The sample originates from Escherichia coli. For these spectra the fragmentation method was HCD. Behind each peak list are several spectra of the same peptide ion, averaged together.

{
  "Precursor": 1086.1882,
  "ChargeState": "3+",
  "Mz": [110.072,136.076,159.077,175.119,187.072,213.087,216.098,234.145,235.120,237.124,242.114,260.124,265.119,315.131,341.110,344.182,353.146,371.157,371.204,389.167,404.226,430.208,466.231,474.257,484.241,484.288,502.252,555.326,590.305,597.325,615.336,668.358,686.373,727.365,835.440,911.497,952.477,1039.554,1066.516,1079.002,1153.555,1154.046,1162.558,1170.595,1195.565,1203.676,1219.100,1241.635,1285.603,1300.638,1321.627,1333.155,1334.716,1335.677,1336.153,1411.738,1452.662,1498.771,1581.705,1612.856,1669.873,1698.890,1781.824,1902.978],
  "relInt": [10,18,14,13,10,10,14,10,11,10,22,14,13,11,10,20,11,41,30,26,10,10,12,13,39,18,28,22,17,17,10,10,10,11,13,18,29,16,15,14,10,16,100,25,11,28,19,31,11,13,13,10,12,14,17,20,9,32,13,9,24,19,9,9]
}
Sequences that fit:
1) SATELLAYC[+57.0215]N[+0.9840]ETGFSLSGLAMQNELALHSK | 99%
PTMs: carbamidomethylation on C9 and deamidation on N10
Elemental formula: C140H222N36O49S2
Backbone bonds with an ion: 18 of 29
Fragment matches: b4-H2O at 371.157 | b5-H2O at 484.241 | y14 at 1498.771 | y11 at 1241.635 | y3 at 371.204 | b5 at 502.252 | b4 at 389.167 | y10 at 1170.595 | y5 at 555.326 | b3-H2O at 242.114 | y13 at 1411.738 | internal TEL at 344.182 | y16 at 1698.890 | imm. Y at 136.076 | y8 at 911.497 | y4 at 484.288 | b6-H2O at 597.325 | y9 at 1039.554 | b3 at 260.124 | b2 at 159.077 | y24++ at 1321.627 | a5 at 474.257 | y22-H2O++ at 1195.565 | b6 at 615.336 | y2 at 234.145 | imm. H at 110.072 | b7-H2O at 668.358 | b7 at 686.373 | y18 at 1902.978